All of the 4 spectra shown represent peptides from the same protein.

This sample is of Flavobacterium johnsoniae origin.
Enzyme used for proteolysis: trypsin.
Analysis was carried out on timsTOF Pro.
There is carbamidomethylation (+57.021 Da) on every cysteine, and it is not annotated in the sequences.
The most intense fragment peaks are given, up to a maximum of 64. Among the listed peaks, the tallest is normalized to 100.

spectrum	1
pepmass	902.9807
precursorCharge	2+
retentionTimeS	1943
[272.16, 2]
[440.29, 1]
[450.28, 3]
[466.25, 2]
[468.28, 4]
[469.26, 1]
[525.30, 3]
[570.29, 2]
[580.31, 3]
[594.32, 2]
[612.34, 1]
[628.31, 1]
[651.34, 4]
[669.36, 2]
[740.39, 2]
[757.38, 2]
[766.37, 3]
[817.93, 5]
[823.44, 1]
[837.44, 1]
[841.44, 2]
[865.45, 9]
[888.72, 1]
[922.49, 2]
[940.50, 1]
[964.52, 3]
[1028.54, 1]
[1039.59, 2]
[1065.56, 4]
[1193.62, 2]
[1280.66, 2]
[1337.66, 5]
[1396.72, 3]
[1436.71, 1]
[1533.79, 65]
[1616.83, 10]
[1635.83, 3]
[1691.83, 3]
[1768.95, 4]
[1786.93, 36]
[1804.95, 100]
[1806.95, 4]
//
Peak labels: {"y5+": 580.31, "y6+ +A": 651.34, "y7+ +D": 766.37, "y8+ +V": 865.45, "y9+ +V": 964.52, "y10+ +T": 1065.56, "y11+ +Q": 1193.62, "y12+ +S": 1280.66, "y13+ +G": 1337.66, "y14+ +V": 1436.71, "y15+ +P": 1533.79, "y16++ +T": 817.93, "y17+ +G": 1691.83, "b3+ +IGT": 272.16, "b5+ +PV": 468.28, "b6+ +G": 525.30, "b7+ +S": 612.34, "b8+ +Q": 740.39, "b9+ +T": 841.44, "b10+ +V": 940.50, "b11+ +V": 1039.59, "b15+": 1396.72, "y16-H2O+": 1616.83, "y17-H2O++": 837.44, "b5-H2O+": 450.28, "b7-H2O+": 594.32, "b9-H2O+": 823.44, "b10-H2O+": 922.49, "a5+": 440.29, "p+": 1804.95, "int PVGSQT": 570.29}
Top hit: IGTPVGSQTVVDANGYVK (confident)

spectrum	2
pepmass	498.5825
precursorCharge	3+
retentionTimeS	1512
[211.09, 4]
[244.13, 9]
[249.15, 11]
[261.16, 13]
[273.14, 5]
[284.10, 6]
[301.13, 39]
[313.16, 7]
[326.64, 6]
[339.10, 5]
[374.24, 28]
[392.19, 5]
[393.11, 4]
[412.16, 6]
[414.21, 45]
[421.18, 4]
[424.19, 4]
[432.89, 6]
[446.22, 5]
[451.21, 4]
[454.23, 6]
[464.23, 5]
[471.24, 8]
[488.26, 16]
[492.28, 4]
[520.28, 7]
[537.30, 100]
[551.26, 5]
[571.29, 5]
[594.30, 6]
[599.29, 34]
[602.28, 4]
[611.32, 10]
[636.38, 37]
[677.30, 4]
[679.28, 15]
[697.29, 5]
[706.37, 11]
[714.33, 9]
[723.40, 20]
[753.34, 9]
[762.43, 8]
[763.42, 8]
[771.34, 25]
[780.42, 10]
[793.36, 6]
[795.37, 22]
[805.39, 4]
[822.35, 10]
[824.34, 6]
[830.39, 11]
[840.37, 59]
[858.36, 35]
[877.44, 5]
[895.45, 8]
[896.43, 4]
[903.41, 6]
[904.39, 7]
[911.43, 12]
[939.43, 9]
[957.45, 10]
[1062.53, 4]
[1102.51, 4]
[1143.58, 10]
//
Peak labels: {"y2+ +NK": 261.16, "y3+ +L": 374.24, "y4+ +Y": 537.30, "y5+ +V": 636.38, "y6+ +S": 723.40, "y7+ +G": 780.42, "y8+ +D": 895.45, "b2+ +YH": 301.13, "b3+ +L": 414.21, "b4+ +G": 471.24, "b5+ +Q": 599.29, "b6+ +D": 714.33, "b7+ +G": 771.34, "b8+ +S": 858.36, "b9+ +V": 957.45, "y2-NH3+": 244.13, "y4-NH3+": 520.28, "y6-NH3+": 706.37, "y8-H2O+": 877.44, "y10-H2O+": 1062.53, "b6-NH3+": 697.29, "b7-H2O+": 753.34, "b8-H2O+": 840.37, "b8-NH3++": 421.18, "b9-H2O+": 939.43, "b10-H2O+": 1102.51, "a2+": 273.14}
Top hit: YHLGQDGSVYLNK (confident)

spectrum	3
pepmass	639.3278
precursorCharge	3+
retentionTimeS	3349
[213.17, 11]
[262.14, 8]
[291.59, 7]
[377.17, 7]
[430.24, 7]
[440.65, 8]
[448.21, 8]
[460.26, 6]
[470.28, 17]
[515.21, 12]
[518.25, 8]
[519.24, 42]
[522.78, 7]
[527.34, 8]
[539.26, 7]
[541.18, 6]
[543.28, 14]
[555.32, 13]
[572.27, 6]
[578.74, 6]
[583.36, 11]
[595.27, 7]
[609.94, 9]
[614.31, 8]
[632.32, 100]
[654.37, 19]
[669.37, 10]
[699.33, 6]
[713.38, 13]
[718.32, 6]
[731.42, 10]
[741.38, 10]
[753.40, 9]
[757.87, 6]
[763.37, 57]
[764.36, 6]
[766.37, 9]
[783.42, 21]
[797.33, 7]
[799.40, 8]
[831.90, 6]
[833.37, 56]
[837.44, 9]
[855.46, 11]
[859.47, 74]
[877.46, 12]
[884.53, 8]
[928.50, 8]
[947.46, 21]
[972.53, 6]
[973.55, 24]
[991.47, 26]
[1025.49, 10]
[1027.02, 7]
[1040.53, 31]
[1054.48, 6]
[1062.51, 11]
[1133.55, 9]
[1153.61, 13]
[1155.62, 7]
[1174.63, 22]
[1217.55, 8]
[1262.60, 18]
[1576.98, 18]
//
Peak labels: {"y2+ +DK": 262.14, "y3+ +D": 377.17, "y4+ +A": 448.21, "y5+ +A": 519.24, "y6+ +L": 632.32, "y7+ +M": 763.37, "y9+ +DL": 991.47, "y10+ +A": 1062.51, "y11+ +A": 1133.55, "y12+ +E": 1262.60, "b6+": 654.37, "b7+ +E": 783.42, "b10+ +AAD": 1040.53, "b11+ +L": 1153.61, "y6-H2O+": 614.31, "b8-NH3+": 837.44}
Top hit: VIAELQEAADLMLAADDK (confident)

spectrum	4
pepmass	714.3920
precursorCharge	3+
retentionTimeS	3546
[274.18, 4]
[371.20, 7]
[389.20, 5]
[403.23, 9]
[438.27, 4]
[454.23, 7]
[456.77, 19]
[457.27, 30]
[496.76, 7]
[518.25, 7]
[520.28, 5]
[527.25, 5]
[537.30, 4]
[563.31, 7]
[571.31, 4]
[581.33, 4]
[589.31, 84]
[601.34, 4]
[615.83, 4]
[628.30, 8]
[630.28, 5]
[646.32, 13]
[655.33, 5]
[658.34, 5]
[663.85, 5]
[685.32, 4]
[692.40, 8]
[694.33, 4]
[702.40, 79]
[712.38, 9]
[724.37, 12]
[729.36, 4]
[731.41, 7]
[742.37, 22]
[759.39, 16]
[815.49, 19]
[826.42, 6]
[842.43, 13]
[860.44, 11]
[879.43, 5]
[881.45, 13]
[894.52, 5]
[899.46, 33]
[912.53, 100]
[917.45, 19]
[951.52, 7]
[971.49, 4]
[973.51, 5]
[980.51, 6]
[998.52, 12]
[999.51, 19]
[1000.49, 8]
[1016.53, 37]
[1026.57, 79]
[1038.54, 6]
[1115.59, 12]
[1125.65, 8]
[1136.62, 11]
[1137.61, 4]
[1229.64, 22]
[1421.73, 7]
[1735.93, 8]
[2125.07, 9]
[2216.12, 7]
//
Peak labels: {"y3+ +EVR": 403.23, "y4+ +W": 589.31, "y5+ +I": 702.40, "y6+ +L": 815.49, "y7+ +P": 912.53, "y7++": 456.77, "y8+ +N": 1026.57, "y9+ +V": 1125.65, "b4+": 389.20, "b5+ +E": 518.25, "b6+ +Q": 646.32, "b7+ +L": 759.39, "b8+ +T": 860.44, "b9+ +G": 917.45, "b10+ +V": 1016.53, "b11+ +V": 1115.59, "b12+ +N": 1229.64, "y4-H2O+": 571.31, "y7-H2O+": 894.52, "y15-NH3+": 1735.93, "b4-H2O+": 371.20, "b6-H2O+": 628.30, "b7-NH3+": 742.37, "b8-H2O+": 842.43, "b9-H2O+": 899.46, "b10-H2O+": 998.52, "b10-NH3+": 999.51, "int NPLI": 438.27}
Top hit: TSSLEQLTGVVNPLIWEVR (confident)

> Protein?
Starch-binding associating with outer membrane (SAMN05444388_102377, A0A1M5J402).

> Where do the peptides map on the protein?
VIAELQEAADLMLAADDK (188-205), YHLGQDGSVYLNK (231-243), TSSLEQLTGVVNPLIWEVR (462-480), IGTPVGSQTVVDANGYVK (521-538).

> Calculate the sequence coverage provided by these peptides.
Of the 577 residues in the protein, the peptides cover 68, or 12%.